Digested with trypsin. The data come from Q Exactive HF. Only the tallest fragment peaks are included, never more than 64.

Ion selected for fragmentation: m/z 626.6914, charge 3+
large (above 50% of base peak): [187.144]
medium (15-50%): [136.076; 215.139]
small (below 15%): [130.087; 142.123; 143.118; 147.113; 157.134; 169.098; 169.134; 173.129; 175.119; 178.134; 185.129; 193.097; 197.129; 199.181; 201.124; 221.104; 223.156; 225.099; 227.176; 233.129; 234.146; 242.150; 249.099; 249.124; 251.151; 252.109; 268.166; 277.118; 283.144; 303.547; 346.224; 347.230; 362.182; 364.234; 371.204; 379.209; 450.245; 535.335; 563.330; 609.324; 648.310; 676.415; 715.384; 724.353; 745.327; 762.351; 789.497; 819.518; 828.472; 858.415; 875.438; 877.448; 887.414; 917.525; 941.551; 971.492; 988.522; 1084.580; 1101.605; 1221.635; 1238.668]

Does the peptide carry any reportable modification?
No modification to report.

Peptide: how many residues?
Residue count: 16.

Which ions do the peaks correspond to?
mz,ion
187.14,a2
136.08,imm(Y)
215.14,b2
185.13,internal IA
988.52,y8
251.15,internal HL
875.44,y7
157.13,internal IA-CO
371.20,y3
379.21,internal LQH
1101.61,y9
223.16,internal HL-CO
762.35,y6
147.11,y1
199.18,internal II-CO
130.09,y1-NH3
971.49,y8-NH3
225.10,internal HS
1238.67,y10
234.15,y2
648.31,y5
197.13,b2-H2O
745.33,y6-NH3
242.15,internal LQ
364.23,internal HLL
450.25,internal ALQH
227.18,internal II
1221.64,y10-NH3
252.11,internal NH
858.42,y7-NH3
1084.58,y9-NH3

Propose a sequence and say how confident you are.
TIIALQHLLLNYNHSK
Confidence: firm, 99%

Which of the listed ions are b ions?
b2.